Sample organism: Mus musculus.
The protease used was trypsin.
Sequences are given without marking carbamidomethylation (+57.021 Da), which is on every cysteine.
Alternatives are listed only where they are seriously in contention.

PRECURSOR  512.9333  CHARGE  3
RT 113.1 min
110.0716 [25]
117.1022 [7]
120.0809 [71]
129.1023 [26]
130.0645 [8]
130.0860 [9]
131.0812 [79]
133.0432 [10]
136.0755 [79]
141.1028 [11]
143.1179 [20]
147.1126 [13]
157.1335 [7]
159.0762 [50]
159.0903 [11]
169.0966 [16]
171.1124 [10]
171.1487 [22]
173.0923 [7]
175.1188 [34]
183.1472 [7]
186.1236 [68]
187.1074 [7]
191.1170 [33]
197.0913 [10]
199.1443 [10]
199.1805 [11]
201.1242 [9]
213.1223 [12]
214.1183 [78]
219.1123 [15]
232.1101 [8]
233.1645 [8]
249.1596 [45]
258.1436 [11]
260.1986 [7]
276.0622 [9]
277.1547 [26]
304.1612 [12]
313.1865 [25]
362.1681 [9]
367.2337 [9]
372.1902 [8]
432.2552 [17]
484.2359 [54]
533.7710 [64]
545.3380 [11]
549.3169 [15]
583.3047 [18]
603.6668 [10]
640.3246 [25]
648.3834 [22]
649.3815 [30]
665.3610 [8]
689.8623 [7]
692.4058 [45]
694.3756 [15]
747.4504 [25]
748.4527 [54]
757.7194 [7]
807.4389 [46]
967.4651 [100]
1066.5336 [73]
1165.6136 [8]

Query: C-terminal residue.
Arginine (R).

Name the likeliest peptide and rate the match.
SAVNVVCDFLKER [almost certain]

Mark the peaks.
y(7) at 967.4651, a(2) at 131.0812, internal VN at 214.1183, y(8) at 1066.5336, immonium F at 120.0809, internal VN-CO at 186.1236, y(8)^2 at 533.7710, y(7)^2 at 484.2359, b(2) at 159.0762, y(6) at 807.4389, y(5) at 692.4058, y(1) at 175.1188, internal VNV at 313.1865, y(10)^2 at 640.3246, internal VV-CO at 171.1487, internal AV-CO at 143.1179, y(9)^2 at 583.3047, y(3) at 432.2552, y(2) at 304.1612, y(4) at 545.3380, b(3) at 258.1436, internal AV at 171.1124, immonium C(cam) at 133.0432, internal VV at 199.1443, internal CD at 276.0622, y(9) at 1165.6136, b(4) at 372.1902, y(11)^2 at 689.8623

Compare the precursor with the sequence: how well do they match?
Calculated m/z: 512.9328; error: +0.9 ppm.

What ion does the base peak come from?
For m/z 967.4651, the assignment is y(7): the last 7 residues (CDFLKER), charge 1+.